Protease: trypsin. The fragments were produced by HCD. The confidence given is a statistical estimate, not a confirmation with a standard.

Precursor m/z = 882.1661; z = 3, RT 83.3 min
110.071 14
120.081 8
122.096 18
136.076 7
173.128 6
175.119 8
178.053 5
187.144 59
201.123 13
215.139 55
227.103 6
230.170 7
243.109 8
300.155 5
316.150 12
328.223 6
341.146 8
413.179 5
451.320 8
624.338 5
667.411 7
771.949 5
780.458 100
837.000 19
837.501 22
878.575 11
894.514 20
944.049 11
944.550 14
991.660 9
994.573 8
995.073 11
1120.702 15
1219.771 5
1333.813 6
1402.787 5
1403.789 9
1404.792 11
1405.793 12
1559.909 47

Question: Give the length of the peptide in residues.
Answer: 21 residues in total.

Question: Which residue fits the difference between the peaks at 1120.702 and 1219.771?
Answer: Measured gap 99.069 versus residue mass 99.068: a match to valine (V).

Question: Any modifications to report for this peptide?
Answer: Yes, list a TMTpro tag on K19.

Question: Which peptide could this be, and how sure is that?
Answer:
1. TILSNQTVDIPENVEITLK(+304.21)GR 99%

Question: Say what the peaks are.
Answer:
  173.13 int(LS-CO)
  175.12 y1
  187.14 a2
  201.12 int(LS)
  215.14 b2
  227.10 int(PE)
  243.11 int(NQ)
  316.15 int(TVD)
  328.22 b3
  341.15 int(PEN)
  667.41 y9 2+
  771.95 y11-NH3 2+
  780.46 y11 2+
  837.00 y12 2+
  837.50 y12 2+ isotope
  878.58 y5
  894.51 y13 2+
  944.05 y14 2+
  944.55 y14 2+ isotope
  991.66 y6
  994.57 y15 2+
  995.07 y15 2+ isotope
  1120.70 y7
  1219.77 y8
  1333.81 y9
  1559.91 y11

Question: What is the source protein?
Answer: Large ribosomal subunit protein uL6 (Rpl9, P51410, Mus musculus), residues 3 to 23; it is shared, with other genes numbering 1.

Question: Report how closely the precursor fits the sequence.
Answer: Taking 882.1662 as the calculated m/z, the error equals -0.1 ppm.

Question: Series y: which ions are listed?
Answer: y1, y5, y6, y7, y8, y9, y11, y12, y13, y14 and y15.

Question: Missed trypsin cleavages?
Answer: Uncut after K19; total 1.